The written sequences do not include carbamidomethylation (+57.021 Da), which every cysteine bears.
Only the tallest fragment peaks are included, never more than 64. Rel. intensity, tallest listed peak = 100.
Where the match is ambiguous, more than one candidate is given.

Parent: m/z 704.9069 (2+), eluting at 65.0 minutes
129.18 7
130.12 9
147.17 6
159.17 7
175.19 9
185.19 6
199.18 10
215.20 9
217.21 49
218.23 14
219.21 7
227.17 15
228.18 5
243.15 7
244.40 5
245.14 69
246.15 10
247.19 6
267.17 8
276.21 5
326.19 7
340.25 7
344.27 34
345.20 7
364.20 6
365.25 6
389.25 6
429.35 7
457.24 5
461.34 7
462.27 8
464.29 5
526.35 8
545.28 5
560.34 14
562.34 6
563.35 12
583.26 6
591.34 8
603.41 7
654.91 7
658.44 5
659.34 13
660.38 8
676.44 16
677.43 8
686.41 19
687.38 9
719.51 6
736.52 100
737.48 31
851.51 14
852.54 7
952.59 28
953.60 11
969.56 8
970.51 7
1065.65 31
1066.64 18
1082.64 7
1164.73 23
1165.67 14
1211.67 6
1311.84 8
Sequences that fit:
* PFVLTDPLHITR (99%)
PTMs: none; Molecular formula: C66H105N17O17; Precursor error: +8.4 ppm; Cleavages seen: 10 of 11; From protein: Uncharacterized protein (Tb07.5F10.840, Q57UM3); Taxon: Trypanosoma brucei; Measured neutral mass: 1407.799 Da; Residues whose order the peaks leave open: P7-L8
Matched peaks: 175.19 (y(1)+); 217.21 (a(2)+); 227.17 (b(2)-H2O+); 245.14 (b(2)+); 276.21 (y(2)+); 326.19 (b(3)-H2O+); 344.27 (b(3)+); 389.25 (y(3)+); 429.35 (a(4)+); 457.24 (b(4)+); 526.35 (y(4)+); 719.51 (y(6)-NH3+); 736.52 (y(6)+); 737.48 (y(6)+ isotope); 851.51 (y(7)+); 852.54 (y(7)+ isotope); 952.59 (y(8)+); 953.60 (y(8)+ isotope); 1065.65 (y(9)+); 1066.64 (y(9)+ isotope); 1164.73 (y(10)+); 1165.67 (y(10)+ isotope); 1311.84 (y(11)+)

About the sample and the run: The sample was prepared from Trypanosoma brucei. Proteins were proteolysed with trypsin. Spectra were recorded on Orbitrap Fusion Lumos using HCD fragmentation. Fragment tolerance: 0.5 m/z.